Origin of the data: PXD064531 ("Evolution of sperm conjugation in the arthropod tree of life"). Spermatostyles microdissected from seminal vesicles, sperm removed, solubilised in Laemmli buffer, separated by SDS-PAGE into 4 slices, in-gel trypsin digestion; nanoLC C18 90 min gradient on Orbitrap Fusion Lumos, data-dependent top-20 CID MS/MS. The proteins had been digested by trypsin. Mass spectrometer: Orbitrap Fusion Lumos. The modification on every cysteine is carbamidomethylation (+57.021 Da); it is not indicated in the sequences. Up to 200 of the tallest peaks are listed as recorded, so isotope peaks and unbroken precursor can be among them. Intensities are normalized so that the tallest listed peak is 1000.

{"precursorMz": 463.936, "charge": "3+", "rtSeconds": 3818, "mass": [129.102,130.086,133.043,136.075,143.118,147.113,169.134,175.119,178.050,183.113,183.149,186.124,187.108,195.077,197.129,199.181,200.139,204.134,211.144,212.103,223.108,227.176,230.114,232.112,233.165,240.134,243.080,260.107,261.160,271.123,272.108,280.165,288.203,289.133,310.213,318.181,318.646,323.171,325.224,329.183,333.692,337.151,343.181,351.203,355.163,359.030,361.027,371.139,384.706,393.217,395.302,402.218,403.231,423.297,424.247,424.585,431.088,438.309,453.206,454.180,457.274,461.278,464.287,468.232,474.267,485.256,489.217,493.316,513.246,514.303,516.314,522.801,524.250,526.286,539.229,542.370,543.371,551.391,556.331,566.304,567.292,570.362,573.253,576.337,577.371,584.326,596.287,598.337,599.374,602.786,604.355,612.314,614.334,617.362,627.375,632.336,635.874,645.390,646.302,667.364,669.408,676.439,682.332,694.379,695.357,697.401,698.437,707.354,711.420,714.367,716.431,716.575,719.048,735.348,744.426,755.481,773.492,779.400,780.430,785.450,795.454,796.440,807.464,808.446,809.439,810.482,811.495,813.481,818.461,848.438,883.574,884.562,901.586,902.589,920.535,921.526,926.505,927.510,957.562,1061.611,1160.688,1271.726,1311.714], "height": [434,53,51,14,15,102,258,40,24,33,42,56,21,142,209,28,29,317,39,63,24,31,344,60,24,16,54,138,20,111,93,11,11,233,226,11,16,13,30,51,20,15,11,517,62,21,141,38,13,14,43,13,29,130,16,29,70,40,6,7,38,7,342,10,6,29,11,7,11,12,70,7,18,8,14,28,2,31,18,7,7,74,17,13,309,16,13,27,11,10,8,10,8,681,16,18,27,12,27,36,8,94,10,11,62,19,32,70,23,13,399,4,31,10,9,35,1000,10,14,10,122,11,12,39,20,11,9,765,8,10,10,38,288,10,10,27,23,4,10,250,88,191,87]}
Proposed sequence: TQVCKPVIIFGK [99%]
Mods: only the fixed ones
Backbone bonds with an ion: 10 of 11
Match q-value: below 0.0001
From protein: Uncharacterized protein (g.21967, A0A1B6GLW6)
Location: 497-508
Residues the ladder does not order: T1-Q2
Identified fragments: 773.49 is y7; 351.20 is y3; 129.10 is y1-18; 230.11 is b2; 204.13 is y2; 577.37 is y5; 901.59 is y8; 1061.61 is y9; 310.21 is internal-PVI; 1271.73 is y11-17; 423.30 is internal-PVII; 147.11 is y1; 676.44 is y6; 1160.69 is y10; 570.36 is internal-PVIIF; 212.10 is b2-18; 186.12 is y2-18; 130.09 is y1-17; 133.04 is C(cam) immonium; 329.18 is b3; 438.31 is internal-KPVI; 884.56 is y8-17; 325.22 is internal-KPV; 485.26 is internal-VCKP; 926.51 is b8; 187.11 is y2-17; 714.37 is b6; 318.18 is internal-IFG; 489.22 is b4; 902.59 is y8 M+1; 522.80 is y9-17^2+; 927.51 is b8 M+1